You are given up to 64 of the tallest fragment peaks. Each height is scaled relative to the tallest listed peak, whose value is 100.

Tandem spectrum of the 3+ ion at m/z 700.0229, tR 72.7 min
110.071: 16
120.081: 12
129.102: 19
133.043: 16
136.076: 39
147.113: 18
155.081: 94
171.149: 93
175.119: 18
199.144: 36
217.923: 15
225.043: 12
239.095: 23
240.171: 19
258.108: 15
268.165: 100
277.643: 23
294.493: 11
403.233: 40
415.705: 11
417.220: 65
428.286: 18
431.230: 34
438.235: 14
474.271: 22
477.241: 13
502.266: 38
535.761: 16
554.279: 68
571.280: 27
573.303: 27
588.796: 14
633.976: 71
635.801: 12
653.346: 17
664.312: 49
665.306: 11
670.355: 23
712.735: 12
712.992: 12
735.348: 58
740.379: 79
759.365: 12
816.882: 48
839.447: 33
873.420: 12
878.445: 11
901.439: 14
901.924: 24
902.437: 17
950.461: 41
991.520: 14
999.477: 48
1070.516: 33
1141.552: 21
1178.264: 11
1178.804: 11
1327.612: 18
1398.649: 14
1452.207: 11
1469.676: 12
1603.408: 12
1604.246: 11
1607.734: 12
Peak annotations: 268.165 -> internal PGL, 155.081 -> internal PG, 171.149 -> a2+, 740.379 -> y7+, 633.976 -> y19+++, 554.279 -> y5+, 417.220 -> y4+, 735.348 -> y15++, 664.312 -> y13++, 816.882 -> y16++, 999.477 -> y9+, 950.461 -> y19++, 136.076 -> imm. Y, 502.266 -> internal PGLYA, 199.144 -> b2+, 431.230 -> internal PGLY, 839.447 -> y8+, 1070.516 -> y10+, 573.303 -> internal PGLYAA, 571.280 -> y11++, 277.643 -> y5++, 1141.552 -> y11+, 175.119 -> y1+, 1327.612 -> y13+, 653.346 -> y6+, 133.043 -> imm. C(cam), 535.761 -> y10++, 110.071 -> imm. H, 258.108 -> internal AGE, 1398.649 -> y14+, 635.801 -> y12++, 873.420 -> y17++
Peptide candidates:
1. VVPGLYAAGEAAC(cam)VSVHGANR (99%)
Molecular formula: C90H144N28O28S
Mass error: +2.1 ppm
Cleavages seen: 16 of 20
From protein: Succinate dehydrogenase [ubiquinone] flavoprotein subunit, mitochondrial (A0A0F7SV99)
Position in protein: 423-443
Neutral mass: 2097.047 Da

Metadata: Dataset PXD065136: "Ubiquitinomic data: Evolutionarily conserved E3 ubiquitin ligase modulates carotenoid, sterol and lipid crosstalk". Species of origin: Phaffia rhodozyma. enzyme=trypsin. The instrument in this experiment was Q Exactive HF-X; ions were fragmented by HCD.